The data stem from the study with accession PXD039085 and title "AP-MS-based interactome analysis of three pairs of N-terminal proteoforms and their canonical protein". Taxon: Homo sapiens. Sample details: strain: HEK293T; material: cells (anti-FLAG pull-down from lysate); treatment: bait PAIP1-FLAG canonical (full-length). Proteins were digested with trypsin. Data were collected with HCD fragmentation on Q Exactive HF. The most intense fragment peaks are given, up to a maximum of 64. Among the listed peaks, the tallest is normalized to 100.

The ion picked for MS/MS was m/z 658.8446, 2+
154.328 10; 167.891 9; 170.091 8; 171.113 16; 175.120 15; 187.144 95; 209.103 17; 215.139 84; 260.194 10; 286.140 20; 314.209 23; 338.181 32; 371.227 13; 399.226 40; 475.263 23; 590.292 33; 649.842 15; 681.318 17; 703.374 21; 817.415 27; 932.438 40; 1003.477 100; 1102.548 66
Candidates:
#1 TLVADNLDQATR 0.99
Mods: none; Calculated monoisotopic mass: 1315.6732 Da; Mass error: +1.1 ppm; Share of listed intensity explained: 84%; Bond coverage: 8 of 11; Protein: Structural maintenance of chromosomes protein 4 (SMC4, Q9NTJ3); Residues: 715-726; Protein's organism: Homo sapiens; Termini: one end was not made by the enzyme
What each peak is: 171.11 [VA internal], 175.12 [y1], 187.14 [a2], 215.14 [b2], 286.14 [VAD internal], 314.21 [b3], 399.23 [LVAD internal], 475.26 [y4], 590.29 [y5], 649.84 [p-18^2], 703.37 [y6], 817.42 [y7], 932.44 [y8], 1003.48 [y9], 1102.55 [y10]